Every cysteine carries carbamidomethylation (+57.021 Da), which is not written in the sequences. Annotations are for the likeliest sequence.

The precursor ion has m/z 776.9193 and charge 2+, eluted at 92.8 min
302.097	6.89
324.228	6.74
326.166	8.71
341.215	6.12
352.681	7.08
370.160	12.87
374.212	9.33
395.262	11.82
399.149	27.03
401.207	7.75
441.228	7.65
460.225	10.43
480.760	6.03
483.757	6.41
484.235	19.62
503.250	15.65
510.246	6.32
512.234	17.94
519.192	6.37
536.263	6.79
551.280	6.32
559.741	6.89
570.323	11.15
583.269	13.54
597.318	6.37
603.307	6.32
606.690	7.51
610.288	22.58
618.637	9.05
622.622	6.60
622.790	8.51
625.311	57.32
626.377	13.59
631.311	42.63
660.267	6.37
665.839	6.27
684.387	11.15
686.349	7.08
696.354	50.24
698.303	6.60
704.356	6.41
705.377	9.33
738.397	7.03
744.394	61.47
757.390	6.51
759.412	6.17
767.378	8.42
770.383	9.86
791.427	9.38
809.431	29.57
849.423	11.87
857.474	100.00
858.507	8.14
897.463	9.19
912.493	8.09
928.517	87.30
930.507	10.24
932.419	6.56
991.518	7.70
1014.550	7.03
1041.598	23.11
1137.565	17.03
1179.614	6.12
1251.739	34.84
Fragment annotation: 374.21 = y3; 503.25 = y4; 631.31 = y5; 744.39 = y6; 857.47 = y7; 928.52 = y8; 1041.60 = y9; 1251.74 = y11; 626.38 = y11 2+; 302.10 = b3; 399.15 = b4; 512.23 = b5; 625.31 = b6; 696.35 = b7; 809.43 = b8; 1179.61 = b11; 791.43 = b8-H2O; 484.24 = a5; 597.32 = a6; 324.23 = internal-PLL; 395.26 = internal-PLLA
Putative peptide: ADDPLLALLQEAQR (high, 99%)
PTMs: none; Calculated mass: 1551.8257 Da; Precursor error: -1.0 ppm; Matched intensity: 63%; Bond coverage: 9 of 13; Protein: m7GpppX diphosphatase (DCPS, Q8MJJ7); Residues: 323-336; Neutral mass: 1551.824 Da; Order not shown by the fragments: A1-D3, A12-R14

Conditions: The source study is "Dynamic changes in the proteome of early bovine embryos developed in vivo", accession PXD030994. The sample is from Bos taurus. Embryo pools lysed, reduced, alkylated and Trypsin/LysC digested with PreOmics iST kit; one embryo-equivalent (~300 ng) on Aurora C18 nanoLC column, 120 min gradient, timsTOF Pro DDA-PASEF; spectral counting quantification. Conditions of this sample: strain: Holstein (donor dams); material: pooled embryos; setting: developed in vivo; time: blastocyst. Digestion enzyme: trypsin. Tandem mass spectra were obtained on timsTOF Pro.